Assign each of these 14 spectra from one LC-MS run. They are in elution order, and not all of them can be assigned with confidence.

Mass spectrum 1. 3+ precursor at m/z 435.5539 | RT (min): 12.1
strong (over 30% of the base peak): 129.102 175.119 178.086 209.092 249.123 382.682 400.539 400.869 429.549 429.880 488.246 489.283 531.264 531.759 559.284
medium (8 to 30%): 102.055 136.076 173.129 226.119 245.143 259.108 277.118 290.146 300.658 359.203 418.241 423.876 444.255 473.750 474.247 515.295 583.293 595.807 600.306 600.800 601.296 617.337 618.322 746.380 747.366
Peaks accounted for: 175.119 y1 | 290.146 y2 | 418.241 y3 | 489.283 y4 | 245.143 y4++ | 618.322 y5 | 747.366 y6 | 474.247 y8++ | 531.759 y9++ | 595.807 y10++ | 600.306 y5-H2O | 601.296 y5-NH3 | 300.658 y5-H2O++ | 226.119 b2-NH3 | 429.549 prec-H2O+++ | 429.880 prec-NH3+++ | 102.055 immonium E
Candidate: NKDSIEQ(+0.98)AKDR (confidence 0.85)
Modifications: deamidation on Q7
Elemental formula: C52H89N17O22
Theoretical neutral mass: 1303.6368 Da
Organism: Caenorhabditis elegans
Precursor neutral mass: 1303.640 Da

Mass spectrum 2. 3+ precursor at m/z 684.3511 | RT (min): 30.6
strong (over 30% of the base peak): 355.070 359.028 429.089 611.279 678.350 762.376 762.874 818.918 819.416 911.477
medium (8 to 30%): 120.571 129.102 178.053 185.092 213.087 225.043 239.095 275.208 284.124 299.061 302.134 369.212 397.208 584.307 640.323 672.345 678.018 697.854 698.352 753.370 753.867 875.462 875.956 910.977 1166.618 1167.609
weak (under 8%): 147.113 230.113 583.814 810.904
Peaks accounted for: 147.113 y1 | 275.208 y2 | 1166.618 y10 | 583.814 y10++ | 697.854 y12++ | 762.376 y13++ | 818.918 y14++ | 875.462 y15++ | 910.977 y16++ | 302.134 b3 | 129.102 y1-H2O | 753.867 y13-NH3++ | 213.087 b2-H2O | 284.124 b3-H2O | 397.208 b4-H2O | 640.323 b6-NH3 | 678.350 prec-H2O+++ | 698.352 y12++ 13C | 762.874 y13++ 13C | 819.416 y14++ 13C | 911.477 y16++ 13C
Candidate: Q(+0.98)TAIIENNPSHLEQAEKK (confidence 0.50); alternatively QTAIIEN(+0.98)NPSHLEQAEKK (confidence 0.10); alternatively QTAIIENN(+0.98)PSHLEQAEKK (confidence 0.10); alternatively QTAIIENNPSHLEQ(+0.98)AEKK (confidence 0.10)
The doubt is over which residue is modified.
Precursor neutral mass: 2050.031 Da

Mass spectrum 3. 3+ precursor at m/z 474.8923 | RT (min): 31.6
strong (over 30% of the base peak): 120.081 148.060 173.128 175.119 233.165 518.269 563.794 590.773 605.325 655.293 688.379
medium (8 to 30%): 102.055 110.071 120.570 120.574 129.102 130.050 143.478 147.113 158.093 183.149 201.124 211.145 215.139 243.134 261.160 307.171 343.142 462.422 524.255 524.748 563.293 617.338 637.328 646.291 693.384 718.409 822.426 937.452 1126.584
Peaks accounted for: 175.119 y1 | 693.384 y4 | 822.426 y5 | 937.452 y6 | 590.773 y8++ | 655.293 y9++ | 243.134 b2 | 158.093 y1-NH3 | 524.255 y7-H2O++ | 524.748 y7-NH3++ | 646.291 y9-H2O++ | 215.139 a2 | 102.055 immonium E | 120.081 immonium F
Candidate: IEDQDEFWK(+57.02)R (confidence 0.70)
Precursor neutral mass: 1421.655 Da

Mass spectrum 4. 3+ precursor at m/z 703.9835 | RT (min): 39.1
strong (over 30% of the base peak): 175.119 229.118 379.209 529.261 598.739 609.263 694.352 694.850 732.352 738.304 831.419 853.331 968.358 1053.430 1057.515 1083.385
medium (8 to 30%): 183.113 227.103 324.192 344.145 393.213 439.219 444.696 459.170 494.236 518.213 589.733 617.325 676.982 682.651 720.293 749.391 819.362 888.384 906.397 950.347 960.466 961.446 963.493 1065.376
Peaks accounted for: 175.119 y1 | 617.325 y5 | 732.352 y6 | 831.419 y7 | 960.466 y8 | 1057.515 y9 | 529.261 y9++ | 819.362 b7 | 906.397 b8 | 1053.430 b9 | 888.384 b8-H2O | 444.696 b8-H2O++ | 518.213 b9-H2O++ | 738.304 b13-H2O++ | 682.651 prec-CH4SO+++ | 344.145 EVD internal
Candidate: RPYADTDSM(+15.99)PEVDLDVDR (confidence 0.90)
Modifications: oxidation on M9
Elemental formula: C87H136N24O35S
Theoretical neutral mass: 2108.9321 Da
Organism: Caenorhabditis elegans
Precursor neutral mass: 2108.929 Da
Specificity: one end was not made by the enzyme

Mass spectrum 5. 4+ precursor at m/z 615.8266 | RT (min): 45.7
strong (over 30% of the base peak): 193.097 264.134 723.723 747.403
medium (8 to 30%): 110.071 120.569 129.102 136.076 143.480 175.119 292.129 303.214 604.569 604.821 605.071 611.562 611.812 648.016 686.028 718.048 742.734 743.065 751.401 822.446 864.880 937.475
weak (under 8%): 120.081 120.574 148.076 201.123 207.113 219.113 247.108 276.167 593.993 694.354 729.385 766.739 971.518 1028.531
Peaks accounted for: nothing assigned
Candidate: not identified
Precursor neutral mass: 2459.277 Da

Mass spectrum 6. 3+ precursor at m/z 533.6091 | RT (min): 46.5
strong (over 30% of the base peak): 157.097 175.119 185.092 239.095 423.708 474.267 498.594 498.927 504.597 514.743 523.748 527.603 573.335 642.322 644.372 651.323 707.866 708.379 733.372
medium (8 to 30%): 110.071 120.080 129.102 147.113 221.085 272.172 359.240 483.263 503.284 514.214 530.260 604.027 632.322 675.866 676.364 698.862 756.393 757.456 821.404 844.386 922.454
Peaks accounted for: 147.113 y1 | 821.404 y6 | 922.454 y7 | 530.260 y8++ | 651.323 y10++ | 707.866 y11++ | 756.393 y12++ | 504.597 y12+++ | 185.092 b2 | 129.102 y1-H2O | 642.322 y10-H2O++ | 675.866 y11-CH4SO++ | 698.862 y11-H2O++ | 157.097 a2 | 527.603 prec-H2O+++ | 110.071 immonium H | 676.364 y11-CH4SO++ 13C
Candidate: SPLEIHTIED(+57.02)M(+15.99)IK (confidence 0.35); alternatively SPLEIHTIE(+57.02)DM(+15.99)IK (confidence 0.35)
The doubt is over which residue is modified.
Precursor neutral mass: 1597.805 Da

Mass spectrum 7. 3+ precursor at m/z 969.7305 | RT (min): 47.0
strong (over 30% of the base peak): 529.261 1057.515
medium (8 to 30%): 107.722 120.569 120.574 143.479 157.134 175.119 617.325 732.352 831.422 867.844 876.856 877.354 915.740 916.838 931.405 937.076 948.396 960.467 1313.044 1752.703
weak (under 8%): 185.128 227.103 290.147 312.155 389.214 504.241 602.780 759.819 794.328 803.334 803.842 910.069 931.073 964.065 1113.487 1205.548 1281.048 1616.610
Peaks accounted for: nothing assigned
Candidate: none found
Precursor neutral mass: 2906.170 Da

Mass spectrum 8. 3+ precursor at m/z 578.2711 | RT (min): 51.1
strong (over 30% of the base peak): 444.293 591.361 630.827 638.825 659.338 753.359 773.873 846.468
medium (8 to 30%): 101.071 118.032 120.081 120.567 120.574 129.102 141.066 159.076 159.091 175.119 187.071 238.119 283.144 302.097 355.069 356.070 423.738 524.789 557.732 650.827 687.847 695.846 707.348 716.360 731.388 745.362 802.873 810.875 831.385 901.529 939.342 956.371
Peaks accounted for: 175.119 y1 | 444.293 y4 | 591.361 y5 | 524.789 y8++ | 659.338 y10++ | 716.360 y11++ | 773.873 y12++ | 831.385 y13++ | 187.071 b2 | 302.097 b3 | 956.371 b8 | 650.827 y10-NH3++ | 707.348 y11-H2O++ | 939.342 b8-NH3 | 159.076 a2 | 120.081 immonium F | 159.091 immonium W
Candidate: ADDNPD(+57.02)RDWFGVIR (confidence 0.65)
Precursor neutral mass: 1731.791 Da

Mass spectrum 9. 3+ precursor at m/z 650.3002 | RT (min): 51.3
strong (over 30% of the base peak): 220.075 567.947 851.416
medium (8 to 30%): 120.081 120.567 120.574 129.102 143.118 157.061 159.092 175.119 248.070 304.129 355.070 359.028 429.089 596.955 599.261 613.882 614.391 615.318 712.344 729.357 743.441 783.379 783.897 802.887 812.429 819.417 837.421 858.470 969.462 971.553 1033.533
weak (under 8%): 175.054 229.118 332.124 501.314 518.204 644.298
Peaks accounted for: 175.119 y1 | 501.314 y4 | 743.441 y6 | 858.470 y7 | 971.553 y8 | 729.357 y12++ | 802.887 y13++ | 851.416 y14++ | 567.947 y14+++ | 596.955 y15+++ | 248.070 b2 | 819.417 y14-CH4SO++ | 220.075 a2 | 644.298 prec-H2O+++ | 229.118 LD internal | 120.081 immonium F
Candidate: C(+57.02)SPFGM(+15.99)EH(+15.99)LDEIVVQR (confidence 0.70)
Precursor neutral mass: 1947.879 Da

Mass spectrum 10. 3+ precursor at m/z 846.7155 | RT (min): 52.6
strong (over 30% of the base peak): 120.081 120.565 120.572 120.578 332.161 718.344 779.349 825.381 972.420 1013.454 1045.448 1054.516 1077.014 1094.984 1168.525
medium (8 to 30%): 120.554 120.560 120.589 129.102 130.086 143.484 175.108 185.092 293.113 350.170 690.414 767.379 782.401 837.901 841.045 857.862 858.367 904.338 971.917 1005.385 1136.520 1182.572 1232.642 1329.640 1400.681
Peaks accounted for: 904.338 y8 | 1005.385 y9 | 857.862 y15++ | 971.917 y17++ | 1045.448 y18++ | 1094.984 y19++ | 1168.525 y20++ | 779.349 y20+++ | 350.170 b3 | 767.379 b13++ | 129.102 y1-H2O | 130.086 y1-NH3 | 1013.454 y18-CH4SO++ | 1136.520 y20-CH4SO++ | 185.092 b2-H2O | 332.161 b3-H2O | 175.108 a2 | 825.381 prec-CH4SO+++ | 841.045 prec-NH3+++ | 120.081 immonium F | 858.367 y15++ 13C | 972.420 y17++ 13C
Candidate: TTFVFLDHLKDTDTSGM(+31.99)DSTM(+15.99)K (confidence 0.40)
Precursor neutral mass: 2537.125 Da

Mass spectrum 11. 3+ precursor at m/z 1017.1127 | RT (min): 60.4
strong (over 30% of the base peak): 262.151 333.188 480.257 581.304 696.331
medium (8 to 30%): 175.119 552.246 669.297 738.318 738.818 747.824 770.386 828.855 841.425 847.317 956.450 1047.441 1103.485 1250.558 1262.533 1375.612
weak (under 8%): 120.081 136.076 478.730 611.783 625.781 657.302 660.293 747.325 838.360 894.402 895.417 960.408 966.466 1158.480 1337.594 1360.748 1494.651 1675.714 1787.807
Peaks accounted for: nothing assigned
Candidate: no reliable match
Precursor neutral mass: 3048.316 Da

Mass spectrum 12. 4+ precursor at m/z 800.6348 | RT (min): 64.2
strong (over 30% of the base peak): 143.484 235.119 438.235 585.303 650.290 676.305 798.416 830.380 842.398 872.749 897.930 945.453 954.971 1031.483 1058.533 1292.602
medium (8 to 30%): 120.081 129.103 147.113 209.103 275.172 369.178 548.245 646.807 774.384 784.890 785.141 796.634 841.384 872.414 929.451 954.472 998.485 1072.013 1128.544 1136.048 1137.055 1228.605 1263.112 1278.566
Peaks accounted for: 147.113 y1 | 275.172 y2 | 438.235 y3 | 585.303 y4 | 798.416 y6 | 945.453 y7 | 1058.533 y8 | 209.103 b2 | 650.290 b6 | 872.414 b23+++ | 129.103 y1-H2O | 369.178 PGVD internal | 120.081 immonium F | 872.749 b23+++ 13C
Candidate: HAPTDQPGVDAYK(+58.01)QMLISMLM(+15.99)NVFYQK (confidence 0.25)
Precursor neutral mass: 3198.510 Da

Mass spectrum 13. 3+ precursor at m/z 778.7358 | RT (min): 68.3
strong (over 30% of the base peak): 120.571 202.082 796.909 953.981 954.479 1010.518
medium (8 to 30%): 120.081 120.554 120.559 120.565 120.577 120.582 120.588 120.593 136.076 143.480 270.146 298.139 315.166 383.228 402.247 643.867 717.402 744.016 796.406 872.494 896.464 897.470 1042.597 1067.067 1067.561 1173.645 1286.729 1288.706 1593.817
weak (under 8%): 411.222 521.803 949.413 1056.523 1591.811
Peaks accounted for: nothing assigned
Candidate: unidentified
Precursor neutral mass: 2333.186 Da

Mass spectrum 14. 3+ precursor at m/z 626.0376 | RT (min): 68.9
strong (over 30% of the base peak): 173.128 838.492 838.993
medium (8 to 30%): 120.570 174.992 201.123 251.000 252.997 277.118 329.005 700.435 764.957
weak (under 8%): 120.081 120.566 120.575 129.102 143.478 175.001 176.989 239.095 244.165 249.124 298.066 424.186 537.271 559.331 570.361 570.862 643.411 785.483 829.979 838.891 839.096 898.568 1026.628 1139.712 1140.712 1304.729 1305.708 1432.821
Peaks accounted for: 244.165 y2 | 785.483 y6 | 898.568 y7 | 1026.628 y8 | 1139.712 y9 | 570.361 y9++ | 700.435 y11++ | 764.957 y12++ | 838.492 y13++ | 559.331 y13+++ | 201.123 b2 | 129.102 y1-H2O | 829.979 y13-NH3++ | 173.128 a2 | 249.124 FE-CO internal | 277.118 FE internal | 424.186 FEF internal | 537.271 FEFL internal | 120.081 immonium F | 570.862 y9++ 13C | 838.993 y13++ 13C | 1140.712 y9 13C
Candidate: TVFEFLIQLLKDK(+57.02)PK (confidence 0.30); alternatively TVFEFLIQLLK(+57.02)DKPK (confidence 0.30); alternatively TVFEFLIQLLKD(+57.02)KPK (confidence 0.10)
The doubt is over which residue is modified.
Precursor neutral mass: 1875.091 Da

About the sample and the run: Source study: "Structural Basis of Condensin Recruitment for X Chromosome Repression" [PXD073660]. The sample was prepared from Caenorhabditis elegans. The sample: treatment: BS3 cross-linking; dose: 0.5 mM BS3; extract: in-gel trypsin digest of cross-linked bands. Protease used: trypsin. Data were collected on Orbitrap Ascend.